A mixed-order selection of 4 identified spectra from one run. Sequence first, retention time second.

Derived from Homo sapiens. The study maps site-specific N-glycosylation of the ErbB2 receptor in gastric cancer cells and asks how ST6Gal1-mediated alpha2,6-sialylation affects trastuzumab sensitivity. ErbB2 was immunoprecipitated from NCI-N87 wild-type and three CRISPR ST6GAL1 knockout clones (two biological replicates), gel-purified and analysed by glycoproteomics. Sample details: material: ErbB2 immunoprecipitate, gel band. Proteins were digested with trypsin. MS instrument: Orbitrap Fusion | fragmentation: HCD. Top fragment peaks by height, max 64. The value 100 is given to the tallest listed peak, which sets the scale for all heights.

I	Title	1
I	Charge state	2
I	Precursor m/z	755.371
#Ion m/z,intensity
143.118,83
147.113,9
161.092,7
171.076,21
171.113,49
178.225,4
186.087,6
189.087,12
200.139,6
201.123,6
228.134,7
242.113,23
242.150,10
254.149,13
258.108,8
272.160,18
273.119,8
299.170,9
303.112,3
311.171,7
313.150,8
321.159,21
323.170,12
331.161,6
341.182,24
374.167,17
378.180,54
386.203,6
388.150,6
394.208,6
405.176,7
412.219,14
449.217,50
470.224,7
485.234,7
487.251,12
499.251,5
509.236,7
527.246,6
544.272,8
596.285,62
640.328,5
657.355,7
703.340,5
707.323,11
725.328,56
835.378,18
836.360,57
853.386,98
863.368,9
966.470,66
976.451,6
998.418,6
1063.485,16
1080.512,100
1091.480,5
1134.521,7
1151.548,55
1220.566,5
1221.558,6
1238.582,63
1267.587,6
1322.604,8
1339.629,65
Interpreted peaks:
1080.512  y9
853.386  y7
143.118  a2
966.470  y8
1339.629  y12
1238.582  y11
596.285  y5
836.360  y7-NH3
725.328  y6
1151.548  y10
378.180  y3
449.217  y4
171.113  b2
341.182  b4-H2O
171.076  internal TS-H2O
321.159  y2
835.378  y7-H2O
272.160  b3
374.167  internal TSAN
1063.485  y9-NH3
412.219  b5-H2O
254.149  b3-H2O
189.087  internal TS
707.323  y6-H2O
242.150  internal IQ
147.113  y1
299.170  internal ANI
1322.604  y12-NH3
273.119  internal SAN
544.272  b6
258.108  internal QE
657.355  b7
405.176  internal QEF
161.092  internal TS-CO
485.234  internal NIQE
228.134  internal NI
1134.521  y10-NH3
386.203  internal SANI
1221.558  y11-NH3
186.087  internal AN
201.123  internal VT
527.246  b6-NH3
200.139  internal NI-CO
640.328  b7-NH3
1220.566  y11-H2O
303.112  internal AGC[Propionamide]
Possible sequences:
#1 AVTSANIQEFAGC[Propionamide]K: 90%
Retention time: 24.2 min

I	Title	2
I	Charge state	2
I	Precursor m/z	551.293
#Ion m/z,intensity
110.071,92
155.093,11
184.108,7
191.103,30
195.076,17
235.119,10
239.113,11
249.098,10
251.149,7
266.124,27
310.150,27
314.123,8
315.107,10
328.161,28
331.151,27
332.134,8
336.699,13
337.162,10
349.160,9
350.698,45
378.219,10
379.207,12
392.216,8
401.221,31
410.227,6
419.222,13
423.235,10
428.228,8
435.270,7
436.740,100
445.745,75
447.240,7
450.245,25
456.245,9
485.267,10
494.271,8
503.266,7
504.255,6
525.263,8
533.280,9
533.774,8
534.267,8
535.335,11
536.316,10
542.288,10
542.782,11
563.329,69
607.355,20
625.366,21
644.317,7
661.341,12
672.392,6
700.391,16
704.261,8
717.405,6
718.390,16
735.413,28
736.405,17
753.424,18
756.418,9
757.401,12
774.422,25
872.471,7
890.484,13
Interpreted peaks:
436.740  y8-H2O++
110.071  imm(H)
445.745  y8++
191.103  y2
735.413  y7-H2O
328.161  y3
310.150  y3-H2O
266.124  internal HQ
331.151  b3-H2O
450.245  internal HQAL
774.422  b7
625.366  y6
607.355  y6-H2O
753.424  y7
736.405  y7-NH3
195.076  b2-NH3
890.484  y8
661.341  b6
757.401  b7-NH3
542.782  precursor-NH3++
239.113  internal HT
485.267  y9-H2O++
235.119  internal PH
542.288  precursor-H2O++
423.235  y4-H2O
337.162  internal HQA
536.316  y5-H2O
456.245  b8++
756.418  b7-H2O
349.160  b3
494.271  y9++
332.134  b3-NH3
447.240  b8-H2O++
184.108  a2
644.317  b6-NH3
872.471  y8-H2O
435.270  internal ALLH
251.149  internal LH
Possible sequences:
#1 NPHQALLHTA: 99%
Retention time: 15.0 min

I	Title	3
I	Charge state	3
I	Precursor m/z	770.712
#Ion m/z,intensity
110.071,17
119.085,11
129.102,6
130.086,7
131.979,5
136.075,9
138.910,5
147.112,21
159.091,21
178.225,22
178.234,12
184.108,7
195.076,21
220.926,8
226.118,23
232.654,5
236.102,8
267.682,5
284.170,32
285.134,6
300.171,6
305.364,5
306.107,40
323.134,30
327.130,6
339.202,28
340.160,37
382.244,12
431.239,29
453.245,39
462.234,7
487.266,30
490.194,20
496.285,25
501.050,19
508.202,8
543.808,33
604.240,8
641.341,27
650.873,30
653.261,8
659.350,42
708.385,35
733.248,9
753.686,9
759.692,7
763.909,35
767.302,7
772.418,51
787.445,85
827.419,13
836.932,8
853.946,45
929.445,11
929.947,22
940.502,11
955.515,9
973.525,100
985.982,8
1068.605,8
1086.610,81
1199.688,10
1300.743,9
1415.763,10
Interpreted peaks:
973.525  y7
787.445  y6
1086.610  y8
772.418  y12++
853.946  y13++
659.350  y5
453.245  b4
340.160  b3
708.385  y11++
763.909  y12-NH3++
543.808  y8++
284.170  y2
323.134  b3-NH3
487.266  y7++
650.873  y10++
431.239  y3
339.202  internal PQL
641.341  y5-H2O
226.118  internal PQ
929.947  y14++ M+1
159.091  imm(W)
147.112  y1
195.076  b2-NH3
490.194  internal PQLC[Trioxidation]
110.071  imm(H)
929.445  y14++
1199.688  y9
1415.763  y11
136.075  imm(Y)
1300.743  y10
955.515  y7-H2O
1068.605  y8-H2O
653.261  internal PQLC[Trioxidation]Y
508.202  internal YQDT
604.240  b5
985.982  y15++
767.302  b6
130.086  y1-NH3
184.108  a2
129.102  y1-H2O
300.171  internal LW
285.134  internal FH
Possible sequences:
#1 NPQLC[Trioxidation]YQDTILWKDIFHK: 90%
Retention time: 39.2 min

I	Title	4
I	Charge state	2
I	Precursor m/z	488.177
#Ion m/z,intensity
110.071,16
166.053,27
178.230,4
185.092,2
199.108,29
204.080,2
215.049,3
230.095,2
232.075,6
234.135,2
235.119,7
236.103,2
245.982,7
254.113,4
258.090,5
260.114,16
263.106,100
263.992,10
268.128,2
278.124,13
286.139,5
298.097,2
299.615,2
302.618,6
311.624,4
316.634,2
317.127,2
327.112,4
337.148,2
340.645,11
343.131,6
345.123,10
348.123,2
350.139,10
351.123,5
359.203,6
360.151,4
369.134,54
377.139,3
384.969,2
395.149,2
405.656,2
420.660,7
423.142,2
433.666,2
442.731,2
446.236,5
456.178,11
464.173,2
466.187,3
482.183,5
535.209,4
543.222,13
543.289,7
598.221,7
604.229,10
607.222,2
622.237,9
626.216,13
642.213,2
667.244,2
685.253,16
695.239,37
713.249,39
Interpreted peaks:
263.106  y2
369.134  b3
713.249  b6
695.239  b6-H2O
199.108  y2-CH4SO
166.053  y1
685.253  a6
110.071  imm(H)
543.222  y5-CH4SO
626.216  b5
456.178  precursor-CH4SO++
350.139  y3
345.123  internal PC[Carbamidomethyl]S
235.119  internal HP
598.221  a5
232.075  b2
258.090  internal PC[Carbamidomethyl]
286.139  y3-CH4SO
482.183  internal HPC[Carbamidomethyl]S
351.123  b3-H2O
327.112  internal PC[Carbamidomethyl]S-H2O
466.187  b4
607.222  y5
405.656  b7++
204.080  a2
298.097  internal C[Carbamidomethyl]H
185.092  internal SP
348.123  b6-H2O++
395.149  internal C[Carbamidomethyl]HP
230.095  internal PC[Carbamidomethyl]-CO
Possible sequences:
#1 AC[Carbamidomethyl]HPC[Carbamidomethyl]SPM[Oxidation]: 99%
Retention time: 11.6 min